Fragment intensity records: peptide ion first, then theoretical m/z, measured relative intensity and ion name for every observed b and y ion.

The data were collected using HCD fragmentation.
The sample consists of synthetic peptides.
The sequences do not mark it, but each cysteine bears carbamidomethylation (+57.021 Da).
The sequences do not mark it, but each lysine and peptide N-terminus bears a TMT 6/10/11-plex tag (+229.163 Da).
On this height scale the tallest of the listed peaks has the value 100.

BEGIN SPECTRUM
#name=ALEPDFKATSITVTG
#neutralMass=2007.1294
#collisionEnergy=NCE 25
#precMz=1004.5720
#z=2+
#mass/charge	I (%)	Annotation
301.207	9	b1
414.291	14	b2
543.334	40	b3
630.374	4	b7(2+)
665.892	9	b8(2+)
716.416	11	b9(2+)
755.414	25	b5
759.932	14	b10(2+)
816.474	90	b11(2+)
866.998	62	b12(2+)
916.532	100	b13(2+)
967.056	60	b14(2+)
1253.730	11	y10
1465.810	18	y12
1594.853	4	y13
END SPECTRUM

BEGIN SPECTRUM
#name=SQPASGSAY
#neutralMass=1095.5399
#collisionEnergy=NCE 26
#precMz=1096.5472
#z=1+
#mass/charge	I (%)	Annotation
317.202	13	b1
445.261	100	b2
542.314	4	b3
613.351	43	b4
652.294	65	y7
700.383	37	b5
757.404	23	b6
780.352	10	y8
844.436	42	b7
915.473	75	b8
END SPECTRUM

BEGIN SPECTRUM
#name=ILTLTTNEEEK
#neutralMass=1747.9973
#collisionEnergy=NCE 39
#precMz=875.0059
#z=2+
#mass/charge	I (%)	Annotation
343.254	100	b1
376.276	51	y1
456.338	59	b2
505.318	31	y2
557.386	60	b3
634.361	20	y3
670.470	26	b4
763.404	12	y4
771.518	16	b5
872.565	5	b6
877.446	14	y5
978.494	16	y6
986.608	4	b7
1079.542	16	y7
1115.651	4	b8
1192.626	7	y8
1244.694	2	b9
1293.674	8	y9
1373.736	2	b10
1406.758	7	y10
END SPECTRUM

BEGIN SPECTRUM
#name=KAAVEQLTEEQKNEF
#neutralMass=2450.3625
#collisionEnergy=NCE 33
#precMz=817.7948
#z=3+
#mass/charge	I (%)	Annotation
166.086	1	y1
294.218	3	b1(2+)
329.736	7	b2(2+)
365.255	30	b3(2+)
414.789	21	b4(2+)
479.310	48	b5(2+)
543.340	100	b6(2+)
587.428	6	b1
599.882	40	b7(2+)
650.405	20	b8(2+)
658.465	4	b2
714.927	11	b9(2+)
729.502	6	b3
766.430	13	y4
779.448	10	b10(2+)
828.571	7	b4
843.477	4	b11(2+)
894.488	10	y5
957.613	9	b5
1022.106	1	b12(2+)
1023.531	9	y6
1085.672	7	b6
1152.573	9	y7
1198.756	3	b7
1253.621	11	y8
1366.705	3	y9
END SPECTRUM

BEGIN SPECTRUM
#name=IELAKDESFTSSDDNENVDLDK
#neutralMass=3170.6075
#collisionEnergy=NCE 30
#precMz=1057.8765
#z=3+
#mass/charge	I (%)	Annotation
343.254	19	b1
376.276	100	y1
472.297	20	b2
491.303	23	y2
507.342	9	b5(2+)
564.855	63	b6(2+)
585.381	10	b3
604.387	57	y3
629.376	25	b7(2+)
656.418	8	b4
672.892	14	b8(2+)
719.414	50	y4
746.427	20	b9(2+)
796.950	22	b10(2+)
818.482	19	y5
840.466	14	b11(2+)
883.982	8	b12(2+)
932.525	28	y6
941.496	41	b13(2+)
999.009	51	b14(2+)
1013.676	3	b5
1056.031	16	b15(2+)
1061.568	9	y7
1120.552	23	b16(2+)
1128.703	9	b6
1175.611	28	y8
1177.574	25	b17(2+)
1227.108	12	b18(2+)
1257.745	3	b7
1284.621	22	b19(2+)
1290.637	16	y9
1294.124	4	y19(2+)
1341.163	3	b20(2+)
1344.777	3	b8
1350.666	5	y20(2+)
1398.677	16	b21(2+)
1405.664	6	y10
1415.188	6	y21(2+)
1491.846	4	b9
1492.696	7	y11
1579.729	6	y12
1592.894	2	b10
1679.926	1	b11
1680.776	4	y13
1827.845	1	y14
1914.877	2	y15
END SPECTRUM

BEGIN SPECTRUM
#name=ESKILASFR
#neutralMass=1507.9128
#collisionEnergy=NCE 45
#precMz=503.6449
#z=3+
#mass/charge	I (%)	Annotation
175.119	100	y1
322.187	12	y2
359.213	28	b1
402.255	71	b3(2+)
409.219	11	y3
446.245	15	b2
458.797	67	b4(2+)
480.257	22	y4
515.339	62	b5(2+)
532.345	2	y7(2+)
550.858	30	b6(2+)
575.861	9	y8(2+)
593.341	21	y5
594.374	16	b7(2+)
706.425	18	y6
803.503	5	b3
916.587	5	b4
END SPECTRUM

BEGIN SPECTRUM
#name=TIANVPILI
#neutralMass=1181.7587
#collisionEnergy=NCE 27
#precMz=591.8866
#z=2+
#mass/charge	I (%)	Annotation
132.102	2	y1
245.186	36	y2
444.302	1	b2
455.323	24	y4
515.339	2	b3
629.382	24	b4
728.450	100	b5
825.503	1	b6
938.587	62	b7
1051.671	4	b8
END SPECTRUM

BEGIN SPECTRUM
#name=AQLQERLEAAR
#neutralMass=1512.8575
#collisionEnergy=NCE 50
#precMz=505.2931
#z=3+
#mass/charge	I (%)	Annotation
175.119	79	y1
246.156	10	y2
301.207	64	b1
317.193	31	y3
358.214	3	y6(2+)
429.266	100	b2
446.236	18	y4
478.280	10	b6(2+)
534.822	1	b7(2+)
542.350	20	b3
559.320	20	y5
599.343	6	b8(2+)
670.409	11	b4
799.451	8	b5
END SPECTRUM

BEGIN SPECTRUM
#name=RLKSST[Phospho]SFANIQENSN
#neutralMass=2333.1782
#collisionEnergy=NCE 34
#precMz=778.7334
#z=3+
#mass/charge	I (%)	Annotation
133.061	24	y1
220.093	40	y2
334.136	11	y3
386.271	8	b1
428.810	11	b3(2+)
463.178	4	y4
515.842	6	b5(2+)
591.237	5	y5
606.349	8	b6(2+)
723.400	18	b8(2+)
758.918	28	b9(2+)
815.940	100	b10(2+)
872.482	44	b11(2+)
936.511	28	b12(2+)
1001.032	16	b13(2+)
1058.054	5	b14(2+)
END SPECTRUM

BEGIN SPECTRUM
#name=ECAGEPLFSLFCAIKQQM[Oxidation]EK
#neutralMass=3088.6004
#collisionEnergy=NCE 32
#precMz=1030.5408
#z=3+
#mass/charge	I (%)	Annotation
359.213	29	b1
376.276	41	y1
505.318	11	y2
519.243	19	b2
590.281	22	b3
633.368	12	y6(2+)
647.302	12	b4
652.354	8	y3
689.910	10	y7(2+)
725.429	7	y8(2+)
776.345	100	b5
780.412	10	y4
805.444	7	y9(2+)
873.397	2	b6
878.978	9	y10(2+)
908.471	14	y5
986.481	19	b7
1091.576	28	b15(2+)
1133.550	9	b8
1155.605	15	b16(2+)
1157.639	21	y15(2+)
1219.634	12	b17(2+)
1220.582	11	b9
1250.671	6	y17(2+)
1265.729	9	y6
END SPECTRUM

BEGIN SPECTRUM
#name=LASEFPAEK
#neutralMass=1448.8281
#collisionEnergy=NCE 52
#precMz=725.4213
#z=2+
#mass/charge	I (%)	Annotation
343.254	100	b1
376.276	31	y1
414.291	70	b2
501.323	51	b3
505.318	12	y2
576.355	8	y3
630.366	35	b4
673.408	12	y4
777.434	4	b5
820.477	2	y5
874.487	1	b6
END SPECTRUM

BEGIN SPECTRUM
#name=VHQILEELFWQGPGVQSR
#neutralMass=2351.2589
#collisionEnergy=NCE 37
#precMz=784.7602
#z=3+
#mass/charge	I (%)	Annotation
175.119	9	y1
262.151	6	y2
297.682	45	b3(2+)
322.180	3	y6(2+)
329.239	7	b1
354.224	48	b4(2+)
390.210	10	y3
410.766	29	b5(2+)
466.298	23	b2
475.287	53	b6(2+)
489.278	2	y4
539.808	100	b7(2+)
546.299	4	y5
594.356	28	b3
596.350	11	b8(2+)
643.352	30	y6
700.374	79	y7
707.440	32	b4
820.524	15	b5
828.432	25	y8
949.567	9	b6
1014.512	28	y9
1078.609	16	b7
1161.580	12	y10
1191.693	8	b8
1274.664	3	y11
1338.762	3	b9
1403.707	3	y12
END SPECTRUM

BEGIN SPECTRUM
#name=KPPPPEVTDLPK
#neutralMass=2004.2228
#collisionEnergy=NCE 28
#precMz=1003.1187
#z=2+
#mass/charge	I (%)	Annotation
376.276	4	y1
473.328	29	y2
586.413	31	y3
587.428	100	b1
612.855	6	y9(2+)
661.382	3	y10(2+)
684.481	5	b2
701.440	3	y4
709.908	53	y11(2+)
710.416	28	b9(2+)
766.958	4	b10(2+)
802.487	2	y5
901.556	2	y6
1104.682	1	b6
1127.651	2	y8
1203.750	1	b7
1224.704	8	y9
1321.756	5	y10
1418.809	52	y11
1419.825	37	b9
1532.909	6	b10
END SPECTRUM

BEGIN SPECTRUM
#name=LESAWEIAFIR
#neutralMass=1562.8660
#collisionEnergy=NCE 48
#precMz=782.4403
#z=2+
#mass/charge	I (%)	Annotation
175.119	100	y1
288.203	12	y2
343.254	52	b1
435.271	7	y3
472.297	38	b2
506.309	13	y4
559.329	44	b3
619.393	18	y5
630.366	78	b4
816.445	40	b5
934.515	5	y7
945.488	50	b6
1005.552	4	y8
1092.584	5	y9
END SPECTRUM